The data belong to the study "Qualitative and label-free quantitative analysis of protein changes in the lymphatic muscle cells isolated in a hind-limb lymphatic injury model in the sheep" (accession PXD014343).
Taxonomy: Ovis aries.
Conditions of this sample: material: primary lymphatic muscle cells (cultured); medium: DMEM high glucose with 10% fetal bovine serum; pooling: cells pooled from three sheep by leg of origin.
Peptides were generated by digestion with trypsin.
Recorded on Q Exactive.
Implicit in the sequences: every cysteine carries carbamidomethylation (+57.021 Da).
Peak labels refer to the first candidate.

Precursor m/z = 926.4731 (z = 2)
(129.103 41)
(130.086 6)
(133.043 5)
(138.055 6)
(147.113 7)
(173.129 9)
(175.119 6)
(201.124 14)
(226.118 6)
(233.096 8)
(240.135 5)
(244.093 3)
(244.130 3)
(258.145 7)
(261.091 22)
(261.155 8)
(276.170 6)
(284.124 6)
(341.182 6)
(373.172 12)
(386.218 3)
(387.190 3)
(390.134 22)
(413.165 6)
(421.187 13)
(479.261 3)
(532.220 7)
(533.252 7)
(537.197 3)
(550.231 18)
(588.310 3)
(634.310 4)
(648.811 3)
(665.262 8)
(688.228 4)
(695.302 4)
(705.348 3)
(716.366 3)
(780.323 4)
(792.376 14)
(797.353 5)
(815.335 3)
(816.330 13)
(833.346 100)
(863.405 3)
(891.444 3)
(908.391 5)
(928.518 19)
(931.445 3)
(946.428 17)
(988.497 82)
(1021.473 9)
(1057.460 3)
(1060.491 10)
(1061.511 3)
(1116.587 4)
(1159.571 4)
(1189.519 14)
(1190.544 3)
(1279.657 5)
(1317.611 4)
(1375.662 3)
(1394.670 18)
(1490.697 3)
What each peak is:
ion	m/z
y1-H2O	129.103
y1-NH3	130.086
y1	147.113
a2	173.129
b2	201.124
y2-H2O	258.145
b4-H2O	341.182
int. TGVD	373.172
y3-H2O	387.190
y5	533.252
y6	634.310
y7	705.348
y8	792.376
y9	891.444
y10	988.497
y11	1116.587
y12	1279.657
y13	1394.670
Peptide candidates:
1. SLTGVDYKPVSATGAEEK (0.99)
Bond coverage: 11 of 17 | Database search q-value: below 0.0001 | Order not fixed by the main ion series: S1-L2, T3-V5, G14-E17